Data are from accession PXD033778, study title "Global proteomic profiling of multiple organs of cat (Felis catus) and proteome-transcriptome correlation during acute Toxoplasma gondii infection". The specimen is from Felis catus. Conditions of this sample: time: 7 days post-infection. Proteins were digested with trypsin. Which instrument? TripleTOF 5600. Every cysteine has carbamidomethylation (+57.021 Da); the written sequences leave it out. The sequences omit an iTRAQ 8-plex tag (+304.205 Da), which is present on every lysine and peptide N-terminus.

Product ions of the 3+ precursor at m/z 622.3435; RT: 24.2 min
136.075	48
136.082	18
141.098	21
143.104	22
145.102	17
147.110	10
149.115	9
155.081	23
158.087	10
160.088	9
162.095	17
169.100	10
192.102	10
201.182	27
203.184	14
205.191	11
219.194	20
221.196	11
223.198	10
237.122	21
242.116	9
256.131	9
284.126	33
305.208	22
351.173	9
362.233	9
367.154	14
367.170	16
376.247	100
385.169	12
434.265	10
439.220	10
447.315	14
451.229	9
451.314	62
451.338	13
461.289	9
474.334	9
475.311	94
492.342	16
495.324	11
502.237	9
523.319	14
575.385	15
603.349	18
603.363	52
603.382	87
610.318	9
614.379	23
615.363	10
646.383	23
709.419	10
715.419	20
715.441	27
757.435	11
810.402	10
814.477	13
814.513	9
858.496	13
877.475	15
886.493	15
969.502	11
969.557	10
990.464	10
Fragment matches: 451.314 is y1 +K, 614.379 is y2 +Y, 715.419 is y3 +T, 376.247 is b1 +A, 475.311 is b2 +V, 603.382 is b3 +Q, 757.435 is b5 +PG, 886.493 is b6 +E, 447.315 is a2, 575.385 is a3, 858.496 is a6, 385.169 is int(PGET), 136.075 is immonium Y
First choice: AVQPGETYTYK
Confidence in the match: near certain, 99%
Other candidates: none close
Theoretical neutral mass: 1864.0192 Da
Error: -5.6 ppm
Cleavages seen: 8 of 10
Protein: F5/8 type C domain-containing protein (F5, A0ABI7W9T0)
Species: Felis catus